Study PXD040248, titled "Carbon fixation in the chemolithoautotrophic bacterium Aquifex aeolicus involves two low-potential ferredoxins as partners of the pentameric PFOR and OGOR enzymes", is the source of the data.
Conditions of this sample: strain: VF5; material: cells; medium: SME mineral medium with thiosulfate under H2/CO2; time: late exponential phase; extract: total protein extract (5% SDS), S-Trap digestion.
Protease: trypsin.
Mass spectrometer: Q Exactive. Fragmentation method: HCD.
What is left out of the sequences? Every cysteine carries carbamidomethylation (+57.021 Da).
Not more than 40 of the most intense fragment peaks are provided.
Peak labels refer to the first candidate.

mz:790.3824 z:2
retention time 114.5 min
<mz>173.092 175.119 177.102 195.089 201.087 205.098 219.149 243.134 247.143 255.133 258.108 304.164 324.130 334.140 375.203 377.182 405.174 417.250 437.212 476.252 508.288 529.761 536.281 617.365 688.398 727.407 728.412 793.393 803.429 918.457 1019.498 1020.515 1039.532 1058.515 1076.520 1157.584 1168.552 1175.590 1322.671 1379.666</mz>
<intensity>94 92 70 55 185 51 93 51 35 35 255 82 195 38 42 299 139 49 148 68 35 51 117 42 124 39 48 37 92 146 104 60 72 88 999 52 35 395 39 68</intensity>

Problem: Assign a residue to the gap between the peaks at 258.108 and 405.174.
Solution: The peaks are 147.066 apart, matching phenylalanine (F) with residue mass 147.068.

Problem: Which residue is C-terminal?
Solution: Arginine [R].

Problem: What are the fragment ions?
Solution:
  173.092 a2
  175.119 y1
  177.102 internal GF-CO
  201.087 b2
  205.098 internal GF
  219.149 internal FV-CO
  243.134 internal LE
  247.143 internal FV
  258.108 b3
  304.164 y2
  334.140 internal EGF
  377.182 a4
  405.174 b4
  417.250 y3
  529.761 y10-H2O++
  617.365 y5
  688.398 y6
  803.429 y7
  918.457 y8
  1019.498 y9
  1058.515 y10-H2O
  1076.520 y10
  1157.584 y11-H2O
  1175.590 y11
  1322.671 y12
  1379.666 y13

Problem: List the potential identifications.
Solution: AEGFVGTDDASLLER
Certainty: high

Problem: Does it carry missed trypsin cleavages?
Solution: No missed cleavages.

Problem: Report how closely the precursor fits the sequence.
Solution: The expected m/z is 790.3836, making the error -1.5 ppm.

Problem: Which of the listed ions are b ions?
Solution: b2, b3 and b4.